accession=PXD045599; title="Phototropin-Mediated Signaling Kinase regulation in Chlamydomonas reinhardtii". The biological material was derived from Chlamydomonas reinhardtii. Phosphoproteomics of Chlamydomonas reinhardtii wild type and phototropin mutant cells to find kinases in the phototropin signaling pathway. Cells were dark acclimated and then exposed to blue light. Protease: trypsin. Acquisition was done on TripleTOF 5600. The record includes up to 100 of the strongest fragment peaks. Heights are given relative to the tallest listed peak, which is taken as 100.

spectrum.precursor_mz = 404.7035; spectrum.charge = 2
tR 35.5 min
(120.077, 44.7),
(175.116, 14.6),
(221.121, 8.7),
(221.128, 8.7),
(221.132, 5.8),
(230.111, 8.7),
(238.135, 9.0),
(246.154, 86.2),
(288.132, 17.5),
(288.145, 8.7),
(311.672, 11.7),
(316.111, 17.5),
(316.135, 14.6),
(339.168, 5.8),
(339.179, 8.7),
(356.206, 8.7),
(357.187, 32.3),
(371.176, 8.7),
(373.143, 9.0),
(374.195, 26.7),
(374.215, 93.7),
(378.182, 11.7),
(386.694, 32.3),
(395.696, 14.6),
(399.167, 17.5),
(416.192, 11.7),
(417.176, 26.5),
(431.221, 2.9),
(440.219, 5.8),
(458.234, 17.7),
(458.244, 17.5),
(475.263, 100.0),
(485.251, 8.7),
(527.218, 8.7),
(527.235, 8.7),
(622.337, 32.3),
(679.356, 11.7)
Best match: EGFTQAR
P(correct): 0.99
Mods: none; Formula: C34H53N11O12; Mass error: +6.1 ppm; Backbone bonds with an ion: 6 of 6; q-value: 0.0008
Fragment assignments: y1 (175.116), y4++ (238.135), y2 (246.154), y5++ (311.672), b3-H2O (316.135), y3-H2O (356.206), y3-NH3 (357.187), y3 (374.215), precursor-H2O++ (395.696), b4-H2O (417.176), y4-NH3 (458.234), y4 (475.263), y5 (622.337), y6 (679.356)